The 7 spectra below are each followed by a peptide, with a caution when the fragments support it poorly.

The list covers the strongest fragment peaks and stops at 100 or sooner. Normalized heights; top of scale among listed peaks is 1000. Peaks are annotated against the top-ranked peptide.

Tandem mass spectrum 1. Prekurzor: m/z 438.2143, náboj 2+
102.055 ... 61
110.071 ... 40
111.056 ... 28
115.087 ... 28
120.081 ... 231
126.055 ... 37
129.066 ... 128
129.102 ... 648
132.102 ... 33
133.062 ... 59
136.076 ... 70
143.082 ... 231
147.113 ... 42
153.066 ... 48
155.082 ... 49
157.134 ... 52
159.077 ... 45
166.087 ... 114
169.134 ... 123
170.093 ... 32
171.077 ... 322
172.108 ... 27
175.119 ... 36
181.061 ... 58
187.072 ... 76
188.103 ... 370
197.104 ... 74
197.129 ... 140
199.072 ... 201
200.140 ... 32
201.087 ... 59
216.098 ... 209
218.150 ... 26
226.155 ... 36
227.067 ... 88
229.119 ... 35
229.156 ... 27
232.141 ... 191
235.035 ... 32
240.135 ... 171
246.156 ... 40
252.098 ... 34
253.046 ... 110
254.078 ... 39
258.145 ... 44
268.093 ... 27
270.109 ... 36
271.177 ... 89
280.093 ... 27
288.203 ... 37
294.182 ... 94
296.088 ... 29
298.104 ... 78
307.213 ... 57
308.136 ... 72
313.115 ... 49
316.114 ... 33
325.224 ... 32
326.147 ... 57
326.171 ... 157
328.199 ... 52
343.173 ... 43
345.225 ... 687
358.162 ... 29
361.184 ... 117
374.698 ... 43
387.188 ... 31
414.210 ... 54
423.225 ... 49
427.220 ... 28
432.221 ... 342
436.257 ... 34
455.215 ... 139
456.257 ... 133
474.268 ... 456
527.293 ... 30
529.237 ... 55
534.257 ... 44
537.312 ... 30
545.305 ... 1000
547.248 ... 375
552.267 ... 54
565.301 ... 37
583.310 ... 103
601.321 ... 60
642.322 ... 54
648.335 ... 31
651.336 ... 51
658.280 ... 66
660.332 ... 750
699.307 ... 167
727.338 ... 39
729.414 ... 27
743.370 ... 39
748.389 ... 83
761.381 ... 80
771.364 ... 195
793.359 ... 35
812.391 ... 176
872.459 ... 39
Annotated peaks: y1 +L (132.10), y2 +R (288.20), y3 +G (345.23), y4 +E (474.27), y5 +A (545.31), y6 +D (660.33), y7 +T (761.38), b2 +NT (216.10), y2-NH3 (271.18), y3-NH3 (328.20), y4-H2O (456.26), y5-H2O (527.29), y6-H2O (642.32), y7-H2O (743.37), b2-NH3 (199.07), b3-H2O (313.12), a2 (188.10), int(DAE-H2O) (298.10), int(DAE) (316.11), int(EGR) (343.17), int(AEGR) (414.21), Imm-E (102.06)
Hits:
  NTDAEGRL 0.99
Modifications: none
Formula: C34H58N12O15
Precursor mass error: -0.5 ppm
Neutral mass: 874.414 Da

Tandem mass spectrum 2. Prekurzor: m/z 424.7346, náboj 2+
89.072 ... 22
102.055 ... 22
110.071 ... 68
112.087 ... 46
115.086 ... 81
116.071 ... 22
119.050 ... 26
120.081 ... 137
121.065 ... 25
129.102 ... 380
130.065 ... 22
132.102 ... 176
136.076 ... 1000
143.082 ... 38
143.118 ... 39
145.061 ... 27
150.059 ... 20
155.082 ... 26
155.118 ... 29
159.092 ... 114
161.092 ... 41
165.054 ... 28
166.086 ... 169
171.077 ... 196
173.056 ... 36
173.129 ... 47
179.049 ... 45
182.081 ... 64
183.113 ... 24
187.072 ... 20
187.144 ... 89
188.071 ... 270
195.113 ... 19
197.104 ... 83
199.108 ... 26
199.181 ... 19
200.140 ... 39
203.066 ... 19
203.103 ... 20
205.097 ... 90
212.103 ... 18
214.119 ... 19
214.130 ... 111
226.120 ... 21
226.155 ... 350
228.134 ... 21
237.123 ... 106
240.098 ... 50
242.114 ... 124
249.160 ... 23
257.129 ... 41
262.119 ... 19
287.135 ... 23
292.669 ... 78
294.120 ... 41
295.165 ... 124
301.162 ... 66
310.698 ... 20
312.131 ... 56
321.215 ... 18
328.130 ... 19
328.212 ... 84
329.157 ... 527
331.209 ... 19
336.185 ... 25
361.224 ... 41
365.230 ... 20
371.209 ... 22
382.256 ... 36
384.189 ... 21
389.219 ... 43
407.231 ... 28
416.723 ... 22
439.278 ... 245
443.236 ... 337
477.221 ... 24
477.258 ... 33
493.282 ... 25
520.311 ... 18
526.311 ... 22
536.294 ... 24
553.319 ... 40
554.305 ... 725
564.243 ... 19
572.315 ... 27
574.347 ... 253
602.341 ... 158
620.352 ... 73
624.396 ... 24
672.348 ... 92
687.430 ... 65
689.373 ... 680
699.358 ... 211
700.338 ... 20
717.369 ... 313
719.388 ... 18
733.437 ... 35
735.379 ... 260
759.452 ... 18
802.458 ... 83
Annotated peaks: y1 +L (132.10), y2 +Y (295.17), y4 +PK (520.31), y6 +GR (733.44), b2 +DG (173.06), b3 +R (329.16), b5 +PK (554.31), b6 +Y (717.37), b3-NH3 (312.13), b4-NH3^2 (205.10), b5-H2O (536.29), b6-H2O (699.36), b6-NH3 (700.34), a2 (145.06), a3 (301.16), a5 (526.31), a6 (689.37), int(RPK) (382.26), int(PKY) (389.22), int(GRPK) (439.28), Imm-R-NH3 (112.09), Imm-Y (136.08)
Hits:
  DGRPKYL 0.80
Neutral mass: 847.455 Da

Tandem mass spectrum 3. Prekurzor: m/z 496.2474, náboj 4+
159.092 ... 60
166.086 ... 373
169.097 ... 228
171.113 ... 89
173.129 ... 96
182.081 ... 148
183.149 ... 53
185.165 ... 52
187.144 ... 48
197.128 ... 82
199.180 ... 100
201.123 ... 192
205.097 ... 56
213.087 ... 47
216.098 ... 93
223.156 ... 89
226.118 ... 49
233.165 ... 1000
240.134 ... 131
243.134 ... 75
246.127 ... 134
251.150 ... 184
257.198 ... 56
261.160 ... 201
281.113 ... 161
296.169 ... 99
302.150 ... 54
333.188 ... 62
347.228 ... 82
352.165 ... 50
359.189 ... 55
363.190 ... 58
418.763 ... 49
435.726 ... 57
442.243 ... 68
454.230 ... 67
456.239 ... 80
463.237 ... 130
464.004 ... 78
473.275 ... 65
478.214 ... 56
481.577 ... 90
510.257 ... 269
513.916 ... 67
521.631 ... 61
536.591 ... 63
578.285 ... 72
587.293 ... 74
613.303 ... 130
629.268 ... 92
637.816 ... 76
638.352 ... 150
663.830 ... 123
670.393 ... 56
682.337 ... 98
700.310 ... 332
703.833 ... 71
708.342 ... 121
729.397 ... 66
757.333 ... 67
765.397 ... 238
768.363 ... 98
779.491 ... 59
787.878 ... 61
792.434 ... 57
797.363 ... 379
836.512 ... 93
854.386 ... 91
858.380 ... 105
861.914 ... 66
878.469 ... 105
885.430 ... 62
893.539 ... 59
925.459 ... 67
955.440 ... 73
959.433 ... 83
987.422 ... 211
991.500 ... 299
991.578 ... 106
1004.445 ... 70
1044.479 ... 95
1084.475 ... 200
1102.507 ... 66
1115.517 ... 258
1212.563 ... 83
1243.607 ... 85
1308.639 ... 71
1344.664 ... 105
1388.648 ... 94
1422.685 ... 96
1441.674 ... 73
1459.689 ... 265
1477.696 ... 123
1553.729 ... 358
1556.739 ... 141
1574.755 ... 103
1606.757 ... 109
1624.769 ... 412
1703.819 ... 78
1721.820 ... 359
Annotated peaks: y1 +F (166.09), y2 +D (281.11), y4 +KT (510.26), y5 +K (638.35), y8 +GTE (925.46), y8^2 (463.24), y12 (1422.69), y13 +M (1553.73), y14 +A (1624.77), y15 +P (1721.82), b2 +LF (261.16), y8-H2O^2 (454.23), y13-H2O^2 (768.36), y14-H2O (1606.76), y15-H2O (1703.82), a2 (233.17), int(AMR) (359.19), int(PAMR) (456.24), int(KKTD) (473.28), int(PAMRPE) (682.34)
Hits:
  LFPAMRPEDGTEKKTDF 0.98
Modifications: none
Formula: C88H136N22O28S
Precursor mass error: -0.5 ppm
Neutral mass: 1980.960 Da

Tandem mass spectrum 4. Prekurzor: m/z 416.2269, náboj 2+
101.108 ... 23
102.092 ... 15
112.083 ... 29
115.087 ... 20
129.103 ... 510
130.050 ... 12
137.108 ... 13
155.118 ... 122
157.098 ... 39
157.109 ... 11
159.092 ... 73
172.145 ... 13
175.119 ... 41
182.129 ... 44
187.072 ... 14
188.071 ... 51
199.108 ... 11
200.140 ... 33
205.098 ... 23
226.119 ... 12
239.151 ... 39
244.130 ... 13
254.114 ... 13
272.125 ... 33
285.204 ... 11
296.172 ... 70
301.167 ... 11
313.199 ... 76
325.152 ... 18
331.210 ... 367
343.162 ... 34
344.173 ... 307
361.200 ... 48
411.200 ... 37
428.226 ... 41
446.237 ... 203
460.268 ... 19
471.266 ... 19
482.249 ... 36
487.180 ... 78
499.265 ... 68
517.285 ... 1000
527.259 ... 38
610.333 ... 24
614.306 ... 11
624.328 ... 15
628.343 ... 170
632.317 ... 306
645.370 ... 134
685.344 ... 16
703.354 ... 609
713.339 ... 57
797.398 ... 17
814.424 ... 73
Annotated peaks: y1 +W (205.10), y2 +R (361.20), y3 +V (460.27), y4 +G (517.29), y5 +D (632.32), y6 +A (703.35), b2 +KA (200.14), y2-NH3 (344.17), y5-H2O (614.31), y6-H2O (685.34), b2-H2O (182.13), b6-NH3 (610.33), a1 (101.11), a2 (172.15), int(GV-CO) (129.10), int(GV) (157.10), int(AD) (187.07), int(DGV) (272.13), int(GVR) (313.20), int(ADGV) (343.16), int(DGVR) (428.23), Imm-W (159.09)
Hits:
  KADGVRW 0.99
Modifications: none
Formula: C37H58N12O10
Precursor mass error: -0.8 ppm
Neutral mass: 830.439 Da

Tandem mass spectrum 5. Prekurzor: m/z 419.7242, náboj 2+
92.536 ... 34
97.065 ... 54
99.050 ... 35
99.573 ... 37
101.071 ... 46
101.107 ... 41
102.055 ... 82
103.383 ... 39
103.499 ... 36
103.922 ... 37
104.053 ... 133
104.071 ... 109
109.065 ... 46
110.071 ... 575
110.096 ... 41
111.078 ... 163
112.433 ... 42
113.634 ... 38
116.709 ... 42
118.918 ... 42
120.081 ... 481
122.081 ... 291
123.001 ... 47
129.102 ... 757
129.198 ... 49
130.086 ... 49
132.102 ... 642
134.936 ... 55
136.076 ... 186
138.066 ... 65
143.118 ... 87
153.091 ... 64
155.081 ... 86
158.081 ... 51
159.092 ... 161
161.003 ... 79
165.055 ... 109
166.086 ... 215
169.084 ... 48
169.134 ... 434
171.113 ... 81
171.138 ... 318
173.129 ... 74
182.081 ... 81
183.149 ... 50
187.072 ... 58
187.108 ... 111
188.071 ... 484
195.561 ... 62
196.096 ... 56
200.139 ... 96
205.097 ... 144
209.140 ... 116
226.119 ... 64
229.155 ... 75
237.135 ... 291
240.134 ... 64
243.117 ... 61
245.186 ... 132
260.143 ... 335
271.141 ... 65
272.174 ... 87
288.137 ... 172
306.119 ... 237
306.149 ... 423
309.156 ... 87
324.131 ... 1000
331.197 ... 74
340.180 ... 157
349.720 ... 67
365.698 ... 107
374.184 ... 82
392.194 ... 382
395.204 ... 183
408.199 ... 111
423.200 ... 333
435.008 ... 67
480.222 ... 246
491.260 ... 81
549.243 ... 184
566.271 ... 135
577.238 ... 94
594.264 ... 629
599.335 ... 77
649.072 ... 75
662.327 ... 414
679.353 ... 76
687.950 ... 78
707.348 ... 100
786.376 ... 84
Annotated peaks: y1 +L (132.10), y2 +L (245.19), b2 +GE (187.07), b3 +H (324.13), b4 +V (423.20), b5 +G (480.22), b6 +N (594.26), b7 +L (707.35), b3-H2O (306.12), b6-NH3 (577.24), a4 (395.20), a6 (566.27), a7 (679.35), int(VGN) (271.14), int(HVGN) (408.20), Imm-E (102.06), Imm-H (110.07)
Hits:
  GEHVGNLL 0.95
Modifications: none
Formula: C36H59N11O12
Precursor mass error: -0.7 ppm
Neutral mass: 837.434 Da

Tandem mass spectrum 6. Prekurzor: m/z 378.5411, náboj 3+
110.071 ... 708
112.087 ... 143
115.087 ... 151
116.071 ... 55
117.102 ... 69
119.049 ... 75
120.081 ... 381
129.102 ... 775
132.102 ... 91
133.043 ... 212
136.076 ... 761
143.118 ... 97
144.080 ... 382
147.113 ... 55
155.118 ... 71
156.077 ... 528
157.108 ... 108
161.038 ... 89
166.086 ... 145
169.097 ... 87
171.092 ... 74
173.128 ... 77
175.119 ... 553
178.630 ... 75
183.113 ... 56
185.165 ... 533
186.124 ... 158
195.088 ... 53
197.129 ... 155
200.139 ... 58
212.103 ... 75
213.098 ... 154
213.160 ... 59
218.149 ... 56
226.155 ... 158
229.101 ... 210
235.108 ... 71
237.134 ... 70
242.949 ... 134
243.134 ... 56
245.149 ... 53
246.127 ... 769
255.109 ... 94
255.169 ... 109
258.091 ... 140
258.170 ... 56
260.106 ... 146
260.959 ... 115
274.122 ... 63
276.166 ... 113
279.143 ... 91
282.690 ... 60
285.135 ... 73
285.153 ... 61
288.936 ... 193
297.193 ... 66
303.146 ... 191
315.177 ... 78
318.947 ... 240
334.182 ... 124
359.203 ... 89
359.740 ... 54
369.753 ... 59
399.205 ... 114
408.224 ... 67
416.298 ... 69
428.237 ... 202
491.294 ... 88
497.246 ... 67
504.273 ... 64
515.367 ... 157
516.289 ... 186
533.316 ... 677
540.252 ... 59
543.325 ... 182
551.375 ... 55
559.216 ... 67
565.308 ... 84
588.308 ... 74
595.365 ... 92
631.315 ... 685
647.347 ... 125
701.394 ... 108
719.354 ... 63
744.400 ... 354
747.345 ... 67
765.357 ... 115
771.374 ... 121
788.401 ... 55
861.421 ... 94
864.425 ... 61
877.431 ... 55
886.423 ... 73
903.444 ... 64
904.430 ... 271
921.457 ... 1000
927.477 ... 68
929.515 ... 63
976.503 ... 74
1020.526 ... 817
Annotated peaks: nothing assigned
Hits: no confident match
Neutral mass: 1132.601 Da

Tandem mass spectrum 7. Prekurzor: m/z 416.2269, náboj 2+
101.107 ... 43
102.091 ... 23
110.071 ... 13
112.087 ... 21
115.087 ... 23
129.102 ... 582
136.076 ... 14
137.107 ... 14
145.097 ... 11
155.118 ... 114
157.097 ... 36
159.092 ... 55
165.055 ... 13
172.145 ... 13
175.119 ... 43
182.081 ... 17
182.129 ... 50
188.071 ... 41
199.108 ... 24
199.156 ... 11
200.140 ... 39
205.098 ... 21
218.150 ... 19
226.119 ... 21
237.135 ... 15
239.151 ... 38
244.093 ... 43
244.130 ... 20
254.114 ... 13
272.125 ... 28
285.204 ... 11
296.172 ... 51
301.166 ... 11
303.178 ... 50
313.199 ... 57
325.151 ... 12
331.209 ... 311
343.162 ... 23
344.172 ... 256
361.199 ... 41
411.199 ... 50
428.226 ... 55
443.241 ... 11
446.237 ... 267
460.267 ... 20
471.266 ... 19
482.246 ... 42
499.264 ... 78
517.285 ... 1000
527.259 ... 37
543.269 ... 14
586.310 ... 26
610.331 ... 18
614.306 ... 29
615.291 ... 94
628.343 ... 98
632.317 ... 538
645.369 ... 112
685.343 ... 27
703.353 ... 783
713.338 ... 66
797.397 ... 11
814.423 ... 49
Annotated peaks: y1 +W (205.10), y2 +R (361.20), y3 +V (460.27), y4 +G (517.29), y5 +D (632.32), y6 +A (703.35), b2 +KA (200.14), y2-NH3 (344.17), y3-NH3 (443.24), y5-H2O (614.31), y5-NH3 (615.29), y6-H2O (685.34), b2-H2O (182.13), b6-NH3 (610.33), a1 (101.11), a2 (172.15), int(GV-CO) (129.10), int(GV) (157.10), int(ADG) (244.09), int(DGV) (272.13), int(GVR) (313.20), int(ADGV) (343.16), int(DGVR) (428.23), Imm-R-NH3 (112.09), Imm-W (159.09)
Hits:
  KADGVRW 0.99
Modifications: none
Formula: C37H58N12O10
Precursor mass error: -0.8 ppm
Neutral mass: 830.439 Da

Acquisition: In terms of species, the sample is from Caenorhabditis elegans. Proteins were proteolysed with chymotrypsin.